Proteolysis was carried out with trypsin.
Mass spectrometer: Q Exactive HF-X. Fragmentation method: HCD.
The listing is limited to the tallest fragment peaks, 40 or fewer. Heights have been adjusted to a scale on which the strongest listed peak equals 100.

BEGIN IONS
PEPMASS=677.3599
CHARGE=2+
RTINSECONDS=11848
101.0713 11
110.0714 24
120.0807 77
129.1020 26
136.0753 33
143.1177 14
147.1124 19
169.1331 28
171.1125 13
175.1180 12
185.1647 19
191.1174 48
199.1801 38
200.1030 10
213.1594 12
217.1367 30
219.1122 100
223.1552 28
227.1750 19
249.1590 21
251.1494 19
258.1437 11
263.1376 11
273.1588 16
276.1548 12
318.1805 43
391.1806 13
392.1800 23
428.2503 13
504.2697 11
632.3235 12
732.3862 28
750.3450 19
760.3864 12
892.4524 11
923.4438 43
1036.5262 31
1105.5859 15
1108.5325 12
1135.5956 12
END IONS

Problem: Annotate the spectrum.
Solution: y1 (147.1124) | y2 (276.1548) | y3 (391.1806) | y4 (504.2697) | y5 (632.3235) | y6 (760.3864) | y7 (923.4438) | y8 (1036.5262) | y9 (1135.5956) | b2 (219.1122) | b3 (318.1805) | y1-H2O (129.1020) | y2-H2O (258.1437) | a2 (191.1174) | int(AV-CO) (143.1177) | int(AV) (171.1125) | int(VL-CO) (185.1647) | int(VL) (213.1594) | imm(Q) (101.0713) | imm(F) (120.0807) | imm(Y) (136.0753)

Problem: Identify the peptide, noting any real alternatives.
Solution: FAVLYQQLDEK (90%)